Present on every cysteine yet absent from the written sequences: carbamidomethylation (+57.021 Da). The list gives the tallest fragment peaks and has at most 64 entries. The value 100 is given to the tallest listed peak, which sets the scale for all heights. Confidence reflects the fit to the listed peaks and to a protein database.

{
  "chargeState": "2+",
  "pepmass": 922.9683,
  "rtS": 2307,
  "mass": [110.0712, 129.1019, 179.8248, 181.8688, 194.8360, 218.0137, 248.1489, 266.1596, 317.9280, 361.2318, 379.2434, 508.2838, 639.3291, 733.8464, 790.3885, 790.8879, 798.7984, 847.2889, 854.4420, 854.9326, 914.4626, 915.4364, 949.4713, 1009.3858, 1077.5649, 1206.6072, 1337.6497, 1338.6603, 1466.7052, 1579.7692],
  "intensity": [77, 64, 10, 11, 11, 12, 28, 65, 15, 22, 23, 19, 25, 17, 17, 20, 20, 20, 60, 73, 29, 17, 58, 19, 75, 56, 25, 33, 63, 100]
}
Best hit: HKLEMEKQEFEQLR 0.99
Chemical formula: C80H129N23O25S
Mass error: -1.6 ppm
Share of listed intensity explained: 75%
Cleavages seen: 7 of 13
Protein match: Nexilin (NEXN, Q0ZGT2)
Protein positions: 399-412
Taxon: Homo sapiens
Order not shown by the fragments: Q8-R14
What each peak is:
110.0712 immonium H
248.1489 b2-18
266.1596 b2
361.2318 b3-18
379.2434 b3
508.2838 b4
639.3291 b5
733.8464 y11^2
790.3885 y12^2
790.8879 y12^2 13C
854.4420 y13^2
914.4626 prec-17^2
949.4713 y7
1077.5649 y8
1206.6072 y9
1337.6497 y10
1338.6603 y10 13C
1466.7052 y11
1579.7692 y12

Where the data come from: The sample derives from Homo sapiens. Digest: trypsin. The fragments were produced by HCD.